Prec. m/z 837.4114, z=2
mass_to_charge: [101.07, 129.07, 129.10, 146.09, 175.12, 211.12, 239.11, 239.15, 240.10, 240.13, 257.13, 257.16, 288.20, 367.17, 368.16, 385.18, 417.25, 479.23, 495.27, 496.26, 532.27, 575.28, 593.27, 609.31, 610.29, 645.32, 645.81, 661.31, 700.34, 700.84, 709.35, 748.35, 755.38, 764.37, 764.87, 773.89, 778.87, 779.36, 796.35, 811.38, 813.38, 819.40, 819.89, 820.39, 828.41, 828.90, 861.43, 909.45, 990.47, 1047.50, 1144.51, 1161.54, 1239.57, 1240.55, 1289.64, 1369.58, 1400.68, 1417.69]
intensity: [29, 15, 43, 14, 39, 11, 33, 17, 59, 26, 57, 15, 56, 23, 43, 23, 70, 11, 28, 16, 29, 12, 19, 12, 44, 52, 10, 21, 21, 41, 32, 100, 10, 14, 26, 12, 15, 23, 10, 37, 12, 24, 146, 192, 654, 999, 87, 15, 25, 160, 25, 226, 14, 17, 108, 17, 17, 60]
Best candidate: QQQKNGEISEDELR
Match confidence: 0.99
PTMs: none
Chemical formula: C67H112N22O28
Precursor error: +3.9 ppm
Bonds covered: 12 of 13
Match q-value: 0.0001
Matched peaks:
175.12: y1
288.20: y2
417.25: y3
532.27: y4
661.31: y5
748.35: y6
861.43: y7
990.47: y8
1047.50: y9
1161.54: y10
1289.64: y11
645.32: y11++
1417.69: y12
709.35: y12++
257.13: b2
385.18: b3
813.38: b7
1144.51: y10-NH3
1400.68: y12-NH3
700.34: y12-H2O++
700.84: y12-NH3++
764.37: y13-H2O++
764.87: y13-NH3++
239.11: b2-H2O
240.10: b2-NH3
367.17: b3-H2O
368.16: b3-NH3
495.27: b4-H2O
609.31: b5-H2O
610.29: b5-NH3
796.35: b7-NH3
909.45: b8-NH3
1239.57: b11-H2O
1240.55: b11-NH3
1369.58: b12-NH3
101.07: a1
828.41: prec-H2O++
828.90: prec-NH3++
257.16: internal QK

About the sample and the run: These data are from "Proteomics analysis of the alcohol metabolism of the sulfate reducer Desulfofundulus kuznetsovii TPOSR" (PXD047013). The sample was prepared from Desulfofundulus sp. TPOSR. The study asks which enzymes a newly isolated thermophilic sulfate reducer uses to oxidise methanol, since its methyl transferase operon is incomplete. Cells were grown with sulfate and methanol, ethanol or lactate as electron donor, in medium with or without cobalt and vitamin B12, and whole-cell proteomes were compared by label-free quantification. Experimental condition: strain: TPOSR (DSM 110707); genome: GCF_011393055.1; material: cells; treatment: lactate (20 mM) as electron donor; time: mid-exponential phase. The peptides result from digestion with trypsin. The spectra come from Orbitrap Exploris 480, and fragmentation was by HCD.